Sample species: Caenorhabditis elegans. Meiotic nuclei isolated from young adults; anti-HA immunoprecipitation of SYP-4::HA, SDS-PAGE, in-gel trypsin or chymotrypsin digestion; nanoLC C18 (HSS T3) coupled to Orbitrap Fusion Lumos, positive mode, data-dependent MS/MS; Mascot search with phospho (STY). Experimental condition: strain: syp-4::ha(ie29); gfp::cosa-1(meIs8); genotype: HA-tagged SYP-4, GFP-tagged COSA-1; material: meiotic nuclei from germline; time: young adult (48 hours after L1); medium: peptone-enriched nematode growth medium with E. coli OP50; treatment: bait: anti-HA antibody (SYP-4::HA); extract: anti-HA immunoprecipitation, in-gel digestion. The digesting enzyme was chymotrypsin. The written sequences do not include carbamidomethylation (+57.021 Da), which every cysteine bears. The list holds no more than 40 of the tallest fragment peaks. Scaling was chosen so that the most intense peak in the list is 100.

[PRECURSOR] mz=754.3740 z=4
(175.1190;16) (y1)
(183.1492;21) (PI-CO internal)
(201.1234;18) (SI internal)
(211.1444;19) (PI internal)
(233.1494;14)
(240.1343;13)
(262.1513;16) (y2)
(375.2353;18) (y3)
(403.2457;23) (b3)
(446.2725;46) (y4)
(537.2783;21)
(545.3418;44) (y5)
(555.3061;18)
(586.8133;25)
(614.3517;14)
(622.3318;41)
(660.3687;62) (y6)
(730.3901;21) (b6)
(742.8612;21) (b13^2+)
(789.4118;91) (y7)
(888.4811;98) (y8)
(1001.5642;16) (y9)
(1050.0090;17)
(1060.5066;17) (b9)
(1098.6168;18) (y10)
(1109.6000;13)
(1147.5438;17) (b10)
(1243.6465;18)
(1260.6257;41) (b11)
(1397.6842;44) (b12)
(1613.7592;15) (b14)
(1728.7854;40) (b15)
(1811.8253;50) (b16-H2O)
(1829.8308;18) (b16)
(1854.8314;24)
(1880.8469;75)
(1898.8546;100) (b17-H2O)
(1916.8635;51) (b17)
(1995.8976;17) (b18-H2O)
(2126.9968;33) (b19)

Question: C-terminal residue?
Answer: R, arginine.

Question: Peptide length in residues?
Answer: It contains 27 residues.

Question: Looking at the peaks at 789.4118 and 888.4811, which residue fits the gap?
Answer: The gap is 99.0693, which matches valine (V), residue mass 99.0684.

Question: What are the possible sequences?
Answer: RFVPTEQSDSIHSEDTSPIVEDVAISR (confident, 99%)

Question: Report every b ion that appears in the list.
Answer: b3, b6, b9, b10, b11, b12, b13, b14, b15, b16, b17 and b19.